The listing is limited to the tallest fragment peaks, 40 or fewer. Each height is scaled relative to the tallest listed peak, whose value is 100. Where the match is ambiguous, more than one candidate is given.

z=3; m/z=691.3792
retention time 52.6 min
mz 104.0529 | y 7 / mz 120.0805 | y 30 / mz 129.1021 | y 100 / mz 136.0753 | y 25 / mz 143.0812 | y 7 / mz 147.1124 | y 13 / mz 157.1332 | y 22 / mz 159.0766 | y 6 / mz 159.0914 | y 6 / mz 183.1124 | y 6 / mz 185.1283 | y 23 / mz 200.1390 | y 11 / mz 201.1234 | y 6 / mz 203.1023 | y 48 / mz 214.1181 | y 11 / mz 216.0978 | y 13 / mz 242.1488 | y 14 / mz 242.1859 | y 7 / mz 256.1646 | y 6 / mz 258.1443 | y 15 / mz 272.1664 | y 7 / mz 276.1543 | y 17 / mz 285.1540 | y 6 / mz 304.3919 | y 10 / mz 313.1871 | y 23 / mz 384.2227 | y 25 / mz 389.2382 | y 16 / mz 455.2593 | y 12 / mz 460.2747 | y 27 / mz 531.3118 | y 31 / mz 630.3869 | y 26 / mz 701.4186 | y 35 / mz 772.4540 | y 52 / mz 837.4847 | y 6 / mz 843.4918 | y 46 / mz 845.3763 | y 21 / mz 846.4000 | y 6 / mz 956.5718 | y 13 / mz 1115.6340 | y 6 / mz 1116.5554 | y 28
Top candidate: LKSDADTNISAIAAAVAAIEK
Estimated probability: 99%
Modified residues: none
Error: -0.2 ppm
Explained intensity: 68%
Bond coverage: 11 of 20
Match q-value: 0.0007
Protein: Uncharacterized protein (PCOR1329_LOCUS46423, A0ABN9U9C6)
Observed mass: 2071.116 Da
Peak annotations:
y1-H2O: 129.1021
int AA: 143.0812
y1: 147.1124
int AI-CO: 157.1332
int SA: 159.0766
int IS-H2O: 183.1124
int AI: 185.1283
int IS: 201.1234
int AAA: 214.1181
int TN: 216.0978
int AAV: 242.1488
b2: 242.1859
int AIA: 256.1646
b5 2+: 258.1443
y2: 276.1543
int AAAV: 313.1871
y3: 389.2382
y4: 460.2747
y5: 531.3118
y7: 701.4186
y8: 772.4540
y9: 843.4918
y10: 956.5718
b11: 1116.5554

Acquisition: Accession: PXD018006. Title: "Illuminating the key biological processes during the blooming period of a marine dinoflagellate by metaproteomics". Taxon: Prorocentrum donghaiense. Sample details: material: cells (field phytoplankton); setting: coastal sea, dinoflagellate bloom area; extract: tryptic peptides, high-pH reversed-phase fraction. The protease here was trypsin. The instrument in this experiment was Q Exactive HF; ions were fragmented by HCD.